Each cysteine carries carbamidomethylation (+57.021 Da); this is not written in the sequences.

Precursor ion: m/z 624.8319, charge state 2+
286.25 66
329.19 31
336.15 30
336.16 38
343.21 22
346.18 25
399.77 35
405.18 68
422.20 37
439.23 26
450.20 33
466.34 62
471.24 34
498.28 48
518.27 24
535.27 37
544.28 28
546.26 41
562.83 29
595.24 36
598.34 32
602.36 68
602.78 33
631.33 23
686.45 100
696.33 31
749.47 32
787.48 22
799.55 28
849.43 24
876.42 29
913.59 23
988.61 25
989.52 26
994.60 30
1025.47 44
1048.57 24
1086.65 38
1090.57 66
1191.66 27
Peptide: YGDNINAQLLK (0.99)
Theoretical neutral mass: 1247.6510 Da
Error: -1.4 ppm
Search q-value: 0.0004
Taxon: Saccharomyces cerevisiae
Peptide ends: one end was not made by the enzyme
Fragment ions:
y6 686.45
y7 799.55
y8 913.59
b3 336.16
b4 450.20
b8 876.42
b9 989.52
b5-NH3 546.26
a4 422.20

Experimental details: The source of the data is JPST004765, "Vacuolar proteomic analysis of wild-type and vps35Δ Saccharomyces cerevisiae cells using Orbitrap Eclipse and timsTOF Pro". The sample derives from Saccharomyces cerevisiae. Conditions of this sample: strain: BY4741; material: isolated vacuoles; genotype: wild type; time: stationary phase. The proteins had been digested by trypsin. Low-resolution MS/MS; allow 0.5 m/z on fragment masses.